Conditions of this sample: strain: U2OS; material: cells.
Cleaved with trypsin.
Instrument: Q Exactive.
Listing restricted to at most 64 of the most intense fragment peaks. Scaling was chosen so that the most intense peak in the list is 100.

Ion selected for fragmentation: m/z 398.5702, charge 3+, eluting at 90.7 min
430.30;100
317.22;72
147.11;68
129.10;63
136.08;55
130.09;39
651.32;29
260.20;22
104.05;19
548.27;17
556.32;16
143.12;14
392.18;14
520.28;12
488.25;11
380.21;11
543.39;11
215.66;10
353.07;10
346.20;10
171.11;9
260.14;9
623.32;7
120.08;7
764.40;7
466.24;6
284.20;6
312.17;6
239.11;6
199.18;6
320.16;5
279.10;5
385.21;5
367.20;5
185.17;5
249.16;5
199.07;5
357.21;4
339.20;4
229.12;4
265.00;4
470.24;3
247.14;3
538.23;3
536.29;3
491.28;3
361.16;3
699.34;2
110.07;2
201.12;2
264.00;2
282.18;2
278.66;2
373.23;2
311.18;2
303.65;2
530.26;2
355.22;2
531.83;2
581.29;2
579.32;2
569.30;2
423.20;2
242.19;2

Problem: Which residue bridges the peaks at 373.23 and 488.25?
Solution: The residue matching the gap of 115.02 is aspartate (D), residue mass 115.03.

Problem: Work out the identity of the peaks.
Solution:
ion	m/z
M immonium	104.05
y1-H2O	129.10
y1-NH3	130.09
Y immonium	136.08
internal LG-CO	143.12
y1	147.11
internal LG	171.11
internal LD-CO	201.12
y4 2+	215.66
internal LD	229.12
y2-H2O	242.19
b2	260.14
y2	260.20
internal DY	279.10
internal ILG	284.20
y3	317.22
b3-H2O	355.22
internal KLD	357.21
b3	373.23
internal LDY	392.18
y4	430.30
b4-H2O	470.24
b4	488.25
internal KLDY	520.28
y9 2+	531.83
y5	543.39
a5	623.32
b5	651.32
b6	764.40

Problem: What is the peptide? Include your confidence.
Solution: MKLDYILGLK
Reliability: near certain, 99%

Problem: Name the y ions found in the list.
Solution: y1, y2, y3, y4, y5 and y9.

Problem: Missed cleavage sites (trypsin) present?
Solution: 1 found, after K2.

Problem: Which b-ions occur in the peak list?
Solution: b2, b3, b4, b5 and b6.

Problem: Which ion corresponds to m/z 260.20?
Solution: m/z 260.20 is labelled y2, which refers to the last 2 residues (LK), charge 1+.